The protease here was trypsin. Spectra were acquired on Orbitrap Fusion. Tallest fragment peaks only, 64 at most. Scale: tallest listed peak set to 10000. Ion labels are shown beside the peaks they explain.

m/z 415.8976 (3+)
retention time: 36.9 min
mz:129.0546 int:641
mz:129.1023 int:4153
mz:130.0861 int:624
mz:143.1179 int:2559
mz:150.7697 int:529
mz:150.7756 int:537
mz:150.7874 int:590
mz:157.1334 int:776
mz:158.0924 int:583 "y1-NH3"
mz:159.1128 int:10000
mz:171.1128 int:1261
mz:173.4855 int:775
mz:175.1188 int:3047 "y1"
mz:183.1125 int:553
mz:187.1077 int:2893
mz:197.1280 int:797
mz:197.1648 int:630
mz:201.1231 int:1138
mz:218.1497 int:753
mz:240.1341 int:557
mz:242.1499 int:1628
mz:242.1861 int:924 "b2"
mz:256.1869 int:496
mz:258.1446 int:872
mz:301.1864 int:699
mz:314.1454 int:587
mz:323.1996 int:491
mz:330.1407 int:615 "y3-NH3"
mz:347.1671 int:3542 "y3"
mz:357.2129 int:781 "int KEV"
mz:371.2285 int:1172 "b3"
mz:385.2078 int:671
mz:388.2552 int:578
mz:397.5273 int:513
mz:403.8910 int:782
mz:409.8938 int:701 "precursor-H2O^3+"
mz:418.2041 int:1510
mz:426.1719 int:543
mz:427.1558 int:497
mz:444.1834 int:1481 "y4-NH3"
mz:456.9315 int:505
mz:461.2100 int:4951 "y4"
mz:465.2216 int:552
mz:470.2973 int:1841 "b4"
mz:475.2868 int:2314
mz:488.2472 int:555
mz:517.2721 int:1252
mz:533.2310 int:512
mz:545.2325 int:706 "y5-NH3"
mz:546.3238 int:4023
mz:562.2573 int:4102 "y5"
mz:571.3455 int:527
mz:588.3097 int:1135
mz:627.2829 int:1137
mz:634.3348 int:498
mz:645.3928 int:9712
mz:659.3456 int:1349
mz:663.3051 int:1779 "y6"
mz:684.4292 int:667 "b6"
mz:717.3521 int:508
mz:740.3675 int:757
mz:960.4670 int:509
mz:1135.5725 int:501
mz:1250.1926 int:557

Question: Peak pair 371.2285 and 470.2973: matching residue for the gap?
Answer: The difference is 99.0688, which corresponds to valine (V), residue mass 99.0684.

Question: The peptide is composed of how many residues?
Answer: The peptide has 11 residues.

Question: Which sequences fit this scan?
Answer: LKEVLTTNGDR (firm)

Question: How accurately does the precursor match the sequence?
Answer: theoretical_mz=415.8981; error=-1.2 ppm.

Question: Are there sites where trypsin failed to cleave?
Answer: The chain stayed uncut after K2, which makes 1.

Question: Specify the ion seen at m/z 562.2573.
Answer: m/z 562.2573 represents y5, namely the last 5 residues (TNGDR), charge 1+.

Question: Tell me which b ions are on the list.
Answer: b2, b3, b4 and b6.